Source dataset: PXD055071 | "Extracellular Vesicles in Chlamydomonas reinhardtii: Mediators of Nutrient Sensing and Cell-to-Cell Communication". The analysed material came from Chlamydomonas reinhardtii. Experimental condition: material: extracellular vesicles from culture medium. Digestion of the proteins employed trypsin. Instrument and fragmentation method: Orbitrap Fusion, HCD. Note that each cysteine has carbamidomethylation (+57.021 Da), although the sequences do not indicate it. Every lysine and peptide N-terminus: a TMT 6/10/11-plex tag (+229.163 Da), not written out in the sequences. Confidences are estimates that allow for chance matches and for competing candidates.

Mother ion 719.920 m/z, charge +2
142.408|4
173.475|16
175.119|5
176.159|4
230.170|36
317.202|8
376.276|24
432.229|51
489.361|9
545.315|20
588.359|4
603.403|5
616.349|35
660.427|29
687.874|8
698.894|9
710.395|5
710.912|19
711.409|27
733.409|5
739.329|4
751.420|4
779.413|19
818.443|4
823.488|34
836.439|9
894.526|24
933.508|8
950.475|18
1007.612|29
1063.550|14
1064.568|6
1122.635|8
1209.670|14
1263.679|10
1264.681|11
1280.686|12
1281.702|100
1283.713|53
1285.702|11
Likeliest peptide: SDLAYGNLK, probability 99%
Formula: C59[13C]8H109N13[15N]2O19 | Calculated monoisotopic mass: 1437.8233 Da | Cleavages seen: 8 of 8 | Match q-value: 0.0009 | Protein match: DNA-directed RNA polymerase (rpoA, A0A218N9C3) | Residues: 603-611 | Protein's organism: Chlamydomonas reinhardtii | Measured neutral mass: 1437.825 Da
Peak labels:
mz,ion
376.28,y1
489.36,y2
603.40,y3
660.43,y4
823.49,y5
894.53,y6
1007.61,y7
1122.64,y8
317.20,b1
432.23,b2
545.32,b3
616.35,b4
779.41,b5
836.44,b6
950.48,b7
1063.55,b8
588.36,a4
751.42,a5
710.91,parent-H2O++
711.41,parent-NH3++
230.17,cleaved tag